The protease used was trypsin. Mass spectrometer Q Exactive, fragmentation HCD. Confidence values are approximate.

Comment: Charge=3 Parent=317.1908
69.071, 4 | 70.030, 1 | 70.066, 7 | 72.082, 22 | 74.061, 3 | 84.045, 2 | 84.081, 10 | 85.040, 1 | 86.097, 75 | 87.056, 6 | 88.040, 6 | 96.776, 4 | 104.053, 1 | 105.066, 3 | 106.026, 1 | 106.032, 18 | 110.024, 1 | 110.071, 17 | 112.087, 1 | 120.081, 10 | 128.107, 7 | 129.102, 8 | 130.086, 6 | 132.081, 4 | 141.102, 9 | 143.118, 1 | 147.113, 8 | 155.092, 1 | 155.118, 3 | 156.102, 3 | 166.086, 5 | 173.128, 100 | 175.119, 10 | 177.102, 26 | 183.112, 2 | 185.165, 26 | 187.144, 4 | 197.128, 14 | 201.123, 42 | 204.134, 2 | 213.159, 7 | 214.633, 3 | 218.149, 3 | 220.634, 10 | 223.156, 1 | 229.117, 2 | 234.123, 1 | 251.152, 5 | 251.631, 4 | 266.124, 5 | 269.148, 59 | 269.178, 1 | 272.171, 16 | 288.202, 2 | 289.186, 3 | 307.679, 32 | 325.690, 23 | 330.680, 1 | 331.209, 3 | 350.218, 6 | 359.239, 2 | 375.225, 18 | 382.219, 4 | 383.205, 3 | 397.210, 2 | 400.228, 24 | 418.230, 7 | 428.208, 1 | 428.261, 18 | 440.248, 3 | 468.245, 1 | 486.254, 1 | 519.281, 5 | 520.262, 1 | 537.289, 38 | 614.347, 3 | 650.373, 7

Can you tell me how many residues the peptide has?
A total of 8 residues.

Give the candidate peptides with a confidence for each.
SIVLHQPR
Reliability: 99%
Could also be: n/a

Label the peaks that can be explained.
70.07: imm P, 72.08: imm V, 84.05: imm Q-NH3, 86.10: imm L/I, 110.07: imm H, 112.09: imm R-NH3, 173.13: a2, 175.12: y1, 183.11: b2-H2O, 185.17: int. IV-CO, 201.12: b2, 213.16: int. IV, 223.16: int. LH-CO, 251.15: int. LH, 266.12: int. HQ, 269.15: y4²⁺, 272.17: y2, 325.69: y5²⁺, 350.22: int. VLH, 375.23: y6²⁺, 382.22: y3-H2O, 383.21: y3-NH3, 400.23: y3, 519.28: y4-H2O, 520.26: y4-NH3, 537.29: y4, 650.37: y5

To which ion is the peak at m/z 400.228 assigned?
m/z: 400.228 | Ion: y3 | Description: the last 3 residues (QPR), charge 1+